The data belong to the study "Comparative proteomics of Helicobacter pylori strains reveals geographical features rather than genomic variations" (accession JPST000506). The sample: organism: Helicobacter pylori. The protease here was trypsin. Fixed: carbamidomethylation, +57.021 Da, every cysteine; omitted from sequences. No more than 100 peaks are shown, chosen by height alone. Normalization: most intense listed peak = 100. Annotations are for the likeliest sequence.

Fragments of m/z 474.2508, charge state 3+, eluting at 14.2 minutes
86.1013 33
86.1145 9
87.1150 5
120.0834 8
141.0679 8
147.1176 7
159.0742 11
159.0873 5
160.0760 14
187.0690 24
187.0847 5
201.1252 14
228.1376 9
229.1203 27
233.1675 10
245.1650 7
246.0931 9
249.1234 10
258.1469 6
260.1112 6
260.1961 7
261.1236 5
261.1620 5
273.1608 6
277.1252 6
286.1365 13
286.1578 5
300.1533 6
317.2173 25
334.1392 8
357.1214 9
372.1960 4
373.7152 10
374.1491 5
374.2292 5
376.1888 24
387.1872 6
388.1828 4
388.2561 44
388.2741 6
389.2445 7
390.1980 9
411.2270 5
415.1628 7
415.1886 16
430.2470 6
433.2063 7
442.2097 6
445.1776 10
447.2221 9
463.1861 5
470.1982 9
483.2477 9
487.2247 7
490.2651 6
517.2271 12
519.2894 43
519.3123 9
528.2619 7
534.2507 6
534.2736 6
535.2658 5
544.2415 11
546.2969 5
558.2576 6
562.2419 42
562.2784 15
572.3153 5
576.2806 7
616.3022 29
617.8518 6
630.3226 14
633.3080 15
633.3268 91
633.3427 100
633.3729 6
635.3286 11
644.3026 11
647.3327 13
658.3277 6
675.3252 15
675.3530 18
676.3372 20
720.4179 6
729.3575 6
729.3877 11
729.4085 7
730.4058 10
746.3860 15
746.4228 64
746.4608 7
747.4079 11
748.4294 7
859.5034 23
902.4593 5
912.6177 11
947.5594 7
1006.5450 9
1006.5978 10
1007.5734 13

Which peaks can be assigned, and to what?
y2 +LK (260.1961) | y3 +G (317.2173) | y4 +A (388.2561) | y5 +M (519.2894) | y6 +N (633.3427) | y7 +L (746.4228) | y7^2+ (373.7152) | y8 +I (859.5034) | y11^2+ +VEF (617.8518) | b2 +GE (187.0690) | b3 +V (286.1365) | b4 +E (415.1886) | b5 +F (562.2419) | b6 +I (675.3252) | b8 +LN (902.4593) | y6-NH3 (616.3022) | y7-NH3 (729.3877) | b5-H2O (544.2415) | a2 (159.0742) | a3 (258.1469) | a4 (387.1872) | a5 (534.2507) | NMAG internal (374.1491) | VEF internal (376.1888) | EFI internal (390.1980) | imm(F) (120.0834)

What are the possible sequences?
GEVEFILNMAGLK, firm